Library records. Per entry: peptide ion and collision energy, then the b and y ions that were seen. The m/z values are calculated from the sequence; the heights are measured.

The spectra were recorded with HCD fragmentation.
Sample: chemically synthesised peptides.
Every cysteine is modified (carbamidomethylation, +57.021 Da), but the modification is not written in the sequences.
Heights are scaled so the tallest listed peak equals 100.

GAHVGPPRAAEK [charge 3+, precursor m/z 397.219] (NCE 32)
825.458 ... 26.4 "y8",
768.436 ... 10.2 "y7",
671.383 ... 39.2 "y6",
531.296 ... 11.4 "y10 2+",
462.767 ... 33.6 "y9 2+",
457.751 ... 7.9 "b10 2+",
422.215 ... 16.4 "b5",
418.230 ... 5.0 "y4",
413.233 ... 74.8 "y8 2+",
384.722 ... 34.3 "y7 2+",
365.193 ... 17.8 "b4",
276.155 ... 8.7 "y2",
266.125 ... 100.0 "b3",
147.113 ... 42.6 "y1",
129.066 ... 5.1 "b2"

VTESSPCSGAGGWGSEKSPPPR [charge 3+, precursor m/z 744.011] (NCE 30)
1469.713 ... 5.3 "y15",
1382.681 ... 2.6 "y14",
1325.660 ... 1.7 "y13",
1254.623 ... 6.1 "y12",
1197.601 ... 2.1 "y11",
1140.580 ... 2.6 "y10",
1065.979 ... 6.4 "y21 2+",
1015.455 ... 16.0 "y20 2+",
954.500 ... 7.6 "y9",
950.934 ... 21.1 "y19 2+",
907.418 ... 21.2 "y18 2+",
897.479 ... 1.5 "y8",
863.902 ... 100.0 "y17 2+",
815.376 ... 11.6 "y16 2+",
810.447 ... 1.3 "y7",
735.360 ... 18.6 "y15 2+",
691.844 ... 10.4 "y14 2+",
681.404 ... 3.4 "y6",
663.333 ... 3.3 "y13 2+",
627.815 ... 6.8 "y12 2+",
553.309 ... 8.4 "y5",
504.230 ... 2.1 "b5",
477.754 ... 1.5 "y9 2+",
466.277 ... 18.5 "y4",
449.243 ... 1.3 "y8 2+",
417.198 ... 2.4 "b4",
369.224 ... 2.8 "y3",
330.166 ... 2.3 "b3",
272.172 ... 1.7 "y2",
201.123 ... 11.4 "b2",
175.119 ... 1.7 "y1"

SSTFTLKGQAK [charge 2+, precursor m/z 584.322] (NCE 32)
1021.531 ... 6.1 "b10",
993.573 ... 27.0 "y9",
950.494 ... 6.5 "b9",
892.525 ... 60.3 "y8",
822.436 ... 2.1 "b8",
745.457 ... 100.0 "y7",
644.409 ... 50.3 "y6",
637.319 ... 2.2 "b6",
540.806 ... 32.0 "y10 2+",
531.325 ... 46.6 "y5",
524.235 ... 5.3 "b5",
497.290 ... 62.1 "y9 2+",
446.766 ... 33.7 "y8 2+",
403.230 ... 59.0 "y4",
373.232 ... 13.4 "y7 2+",
346.208 ... 2.1 "y3",
322.708 ... 2.7 "y6 2+",
276.119 ... 12.0 "b3",
218.150 ... 20.2 "y2",
175.071 ... 18.3 "b2",
147.113 ... 24.9 "y1"

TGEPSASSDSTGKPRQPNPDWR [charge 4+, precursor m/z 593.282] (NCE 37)
993.475 ... 11.4 "y18 2+",
949.959 ... 5.4 "y17 2+",
914.440 ... 18.2 "y16 2+",
870.924 ... 9.7 "y15 2+",
827.408 ... 6.1 "y14 2+",
784.374 ... 8.1 "y6",
769.895 ... 21.9 "y13 2+",
726.379 ... 7.7 "y12 2+",
687.321 ... 2.3 "y5",
675.855 ... 11.9 "y11 2+",
647.344 ... 3.3 "y10 2+",
609.963 ... 2.2 "y16 3+",
583.297 ... 19.7 "y9 2+",
573.278 ... 8.9 "y4",
513.599 ... 2.2 "y13 3+",
361.198 ... 100.0 "y2",
344.164 ... 5.8 "y5 2+",
288.119 ... 11.6 "b3",
175.119 ... 16.5 "y1",
159.076 ... 52.5 "b2"

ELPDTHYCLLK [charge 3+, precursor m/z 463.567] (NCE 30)
1049.508 ... 8.6 "y8",
934.482 ... 10.2 "y7",
833.434 ... 11.3 "y6",
696.375 ... 25.9 "y5",
630.326 ... 0.8 "y10 2+",
573.784 ... 100.0 "y9 2+",
533.312 ... 13.4 "y4",
525.258 ... 35.2 "y8 2+",
467.744 ... 31.1 "y7 2+",
417.221 ... 14.7 "y6 2+",
373.281 ... 4.8 "y3",
348.691 ... 4.0 "y5 2+",
260.197 ... 9.8 "y2",
243.134 ... 7.8 "b2",
147.113 ... 26.1 "y1"

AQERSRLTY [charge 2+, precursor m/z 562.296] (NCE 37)
639.346 ... 19.0 "y5",
471.759 ... 19.8 "b8 2+",
398.227 ... 26.8 "y6 2+",
364.694 ... 42.1 "b6 2+",
283.129 ... 12.3 "y2",
200.103 ... 29.9 "b2",
182.081 ... 100.0 "y1"